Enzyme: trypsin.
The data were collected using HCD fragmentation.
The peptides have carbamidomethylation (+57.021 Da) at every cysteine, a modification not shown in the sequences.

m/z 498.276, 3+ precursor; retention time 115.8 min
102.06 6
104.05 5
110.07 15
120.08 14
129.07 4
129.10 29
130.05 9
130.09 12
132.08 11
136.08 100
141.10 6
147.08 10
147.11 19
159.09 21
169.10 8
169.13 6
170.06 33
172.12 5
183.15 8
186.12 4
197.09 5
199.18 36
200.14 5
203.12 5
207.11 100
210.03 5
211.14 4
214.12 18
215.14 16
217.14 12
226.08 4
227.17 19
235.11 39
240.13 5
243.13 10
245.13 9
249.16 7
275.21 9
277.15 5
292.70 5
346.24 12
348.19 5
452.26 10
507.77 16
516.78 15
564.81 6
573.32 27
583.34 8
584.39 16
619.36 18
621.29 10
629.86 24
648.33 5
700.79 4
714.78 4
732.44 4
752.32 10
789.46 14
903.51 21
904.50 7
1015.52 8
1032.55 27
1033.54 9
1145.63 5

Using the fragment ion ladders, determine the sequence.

Taking the precursor at m/z 498.276 with its charge of 3+, we get a neutral mass of 1491.806 Da.

y ladder as read from the C-terminus, with water plus a proton (19.018) as the base:
y1 147.11: +128.09 = K
y2 275.21: +128.10 = K
y3 346.24: +71.03 = A
y5 619.36: +273.12 = a gap that fits C(+57.02) + L/I, or S + W (order open)
y6 732.44: +113.08 = L/I
y7 789.46: +57.02 = G
y8 903.51: +114.05 = N
y9 1032.55: +129.04 = E
y10 1145.63: +113.08 = L/I
Gap between the last y ion and the whole peptide (MH+): 347.18 = an unassigned stretch

The b series goes from the N-terminus, and its starting value is a proton (1.007):
b2 235.11: +234.10 = a gap that fits A + Y, or F + S, or H + P (order open)
b3 348.19: +113.08 = L/I

Together the steps give <gap 234.10>LLENGL<gap 273.12>AKK, with each open stretch written as its mass. Mass does not tell L from I, so L stands for either.

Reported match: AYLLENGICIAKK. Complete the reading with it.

AY weighs 234.100, for the gap of 234.10.
C[+57.0215]I weighs 273.115, for the gap of 273.12.
The peptide's calculated mass is 1491.812 Da.

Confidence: firm, 99%
Labelled peaks: imm E = 102.06 | y1-H2O = 129.10 | y1-NH3 = 130.09 | imm Y = 136.08 | y1 = 147.11 | int. LL-CO = 199.18 | int. AK = 200.14 | a2 = 207.11 | int. LE-CO = 215.14 | int. LL = 227.17 | b2 = 235.11 | int. LE = 243.13 | int. YL-CO = 249.16 | y2 = 275.21 | int. YL = 277.15 | y3 = 346.24 | b3 = 348.19 | y8 2+ = 452.26 | y9-H2O 2+ = 507.77 | y9 2+ = 516.78 | y10-NH3 2+ = 564.81 | y10 2+ = 573.32 | y5 = 619.36 | y11 2+ = 629.86 | y6 = 732.44 | y7 = 789.46 | y8 = 903.51 | y9-NH3 = 1015.52 | y9 = 1032.55 | y10 = 1145.63